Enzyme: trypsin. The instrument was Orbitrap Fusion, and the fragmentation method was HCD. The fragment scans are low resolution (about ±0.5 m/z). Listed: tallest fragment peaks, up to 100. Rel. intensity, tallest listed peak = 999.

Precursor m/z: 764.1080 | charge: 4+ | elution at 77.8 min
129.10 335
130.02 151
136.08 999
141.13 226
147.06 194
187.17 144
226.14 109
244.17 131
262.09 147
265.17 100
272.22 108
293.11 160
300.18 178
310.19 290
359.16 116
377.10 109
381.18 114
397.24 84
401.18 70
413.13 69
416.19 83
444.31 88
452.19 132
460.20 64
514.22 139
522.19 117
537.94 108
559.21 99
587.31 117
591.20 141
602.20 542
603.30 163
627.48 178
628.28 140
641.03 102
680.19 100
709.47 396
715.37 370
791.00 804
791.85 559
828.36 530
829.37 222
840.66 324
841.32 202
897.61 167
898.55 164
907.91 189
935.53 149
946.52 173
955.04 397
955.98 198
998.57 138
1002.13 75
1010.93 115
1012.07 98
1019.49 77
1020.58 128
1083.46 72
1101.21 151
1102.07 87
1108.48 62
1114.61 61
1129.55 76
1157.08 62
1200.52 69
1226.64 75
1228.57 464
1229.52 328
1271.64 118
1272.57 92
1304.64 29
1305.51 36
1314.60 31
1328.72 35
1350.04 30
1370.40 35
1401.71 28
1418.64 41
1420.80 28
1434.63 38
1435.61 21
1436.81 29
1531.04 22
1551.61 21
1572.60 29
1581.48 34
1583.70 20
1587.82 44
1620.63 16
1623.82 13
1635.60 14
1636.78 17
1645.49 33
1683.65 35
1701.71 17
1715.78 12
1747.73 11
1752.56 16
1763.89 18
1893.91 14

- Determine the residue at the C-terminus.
  Residue: lysine (K).

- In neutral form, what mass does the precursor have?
  M = (m/z − 1.00728) × 4 = 3052.403 Da.

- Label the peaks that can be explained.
  147.06 y1; 310.19 y2; 381.18 y3; 452.19 y4; 935.53 y9; 709.47 y12++; 791.00 y13++; 840.66 y14++; 955.04 y16++; 1019.49 y17++; 680.19 y17+++; 1101.21 y18++; 377.10 b3; 1636.78 b13; 1108.48 b17++; 129.10 y1-H2O; 293.11 y2-NH3; 359.16 b3-H2O; 460.20 b4-H2O; 591.20 b5-H2O; 998.57 b8-H2O; 136.08 Imm-Y

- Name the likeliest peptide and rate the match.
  {"FTQTMMIYENDVYYYRPGLTDAAYK": "secure"}

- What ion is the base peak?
  m/z 136.08 corresponds to Imm-Y, i.e. the immonium ion of tyrosine.

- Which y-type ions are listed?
  y1, y2, y3, y4, y9, y12, y13, y14, y16, y17 and y18.

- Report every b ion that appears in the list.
  b3, b13 and b17.

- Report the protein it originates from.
  Egg envelope component ZPAX (LOC398158, B7ZQD3), residues 665 to 689 (not unique: other genes encoding it, 2).